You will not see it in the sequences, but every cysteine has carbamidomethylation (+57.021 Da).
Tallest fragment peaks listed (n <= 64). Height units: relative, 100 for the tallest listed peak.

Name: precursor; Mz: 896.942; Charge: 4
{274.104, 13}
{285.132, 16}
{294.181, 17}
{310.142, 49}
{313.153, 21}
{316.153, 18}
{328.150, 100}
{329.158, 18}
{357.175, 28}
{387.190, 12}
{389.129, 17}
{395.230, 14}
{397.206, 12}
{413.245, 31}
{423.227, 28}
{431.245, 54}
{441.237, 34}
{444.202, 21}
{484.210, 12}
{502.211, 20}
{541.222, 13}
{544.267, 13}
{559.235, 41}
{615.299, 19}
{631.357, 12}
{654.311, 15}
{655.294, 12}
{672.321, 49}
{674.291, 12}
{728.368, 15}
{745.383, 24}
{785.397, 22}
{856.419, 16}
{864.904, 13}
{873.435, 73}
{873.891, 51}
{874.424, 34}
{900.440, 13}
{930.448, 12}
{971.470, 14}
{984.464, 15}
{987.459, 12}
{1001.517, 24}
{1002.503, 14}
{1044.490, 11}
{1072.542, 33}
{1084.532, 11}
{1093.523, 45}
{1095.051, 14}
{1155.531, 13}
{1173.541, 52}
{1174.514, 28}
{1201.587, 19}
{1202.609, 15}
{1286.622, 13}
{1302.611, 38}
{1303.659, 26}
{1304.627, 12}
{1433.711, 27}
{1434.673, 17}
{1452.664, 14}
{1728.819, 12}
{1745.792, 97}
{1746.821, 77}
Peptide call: SDIQDILDSGEIIPETLPSQMTEAQQNTVHFK, secure
Modifications: none
Elemental formula: C154H246N40O56S
Bond coverage: 19 of 31
From protein: PTS system glucose-specific EIICBA component (exp5, P35595)
Neutral mass: 3583.739 Da
Order not shown by the fragments: S1-I3, P14-L17, P18-Q20, M21-T22, Q25-N27, T28-V29, F31-K32
Peak assignments:
{274.104, 13} <internal SGE>
{285.132, 16} <unknown>
{294.181, 17} <y2>
{310.142, 49} <internal PET-H2O>
{313.153, 21} <internal PSQ>
{316.153, 18} <b3>
{328.150, 100} <internal PET>
{329.158, 18} <unknown>
{357.175, 28} <internal DIQ>
{387.190, 12} <internal SGEI>
{389.129, 17} <internal DSGE>
{395.230, 14} <unknown>
{397.206, 12} <unknown>
{413.245, 31} <unknown>
{423.227, 28} <unknown>
{431.245, 54} <y3>
{441.237, 34} <internal IPET>
{444.202, 21} <b4>
{484.210, 12} <unknown>
{502.211, 20} <unknown>
{541.222, 13} <b5-H2O>
{544.267, 13} <unknown>
{559.235, 41} <b5>
{615.299, 19} <unknown>
{631.357, 12} <y5>
{654.311, 15} <b6-H2O>
{655.294, 12} <b6-NH3>
{672.321, 49} <b6>
{674.291, 12} <unknown>
{728.368, 15} <y6-NH3>
{745.383, 24} <unknown>
{785.397, 22} <b7>
{856.419, 16} <y7-NH3>
{864.904, 13} <y15-NH3^2>
{873.435, 73} <y15^2>
{873.891, 51} <unknown>
{874.424, 34} <unknown>
{900.440, 13} <b8>
{930.448, 12} <unknown>
{971.470, 14} <y17-H2O^2>
{984.464, 15} <unknown>
{987.459, 12} <b9>
{1001.517, 24} <y8>
{1002.503, 14} <unknown>
{1044.490, 11} <b10>
{1072.542, 33} <y9>
{1084.532, 11} <y19-H2O^2>
{1093.523, 45} <y19^2>
{1095.051, 14} <unknown>
{1155.531, 13} <b11-H2O>
{1173.541, 52} <b11>
{1174.514, 28} <unknown>
{1201.587, 19} <y10>
{1202.609, 15} <unknown>
{1286.622, 13} <b12>
{1302.611, 38} <unknown>
{1303.659, 26} <unknown>
{1304.627, 12} <unknown>
{1433.711, 27} <y12>
{1434.673, 17} <unknown>
{1452.664, 14} <unknown>
{1728.819, 12} <y15-NH3>
{1745.792, 97} <unknown>
{1746.821, 77} <unknown>

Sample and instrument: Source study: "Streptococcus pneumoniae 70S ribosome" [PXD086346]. The sample originates from Streptococcus pneumoniae TIGR4. Sample details: strain: TIGR4; material: purified 70S ribosome; genotype: wild type; extract: in-gel trypsin digest, three gel slices. Digestion protease: trypsin. Measured on Q Exactive HF.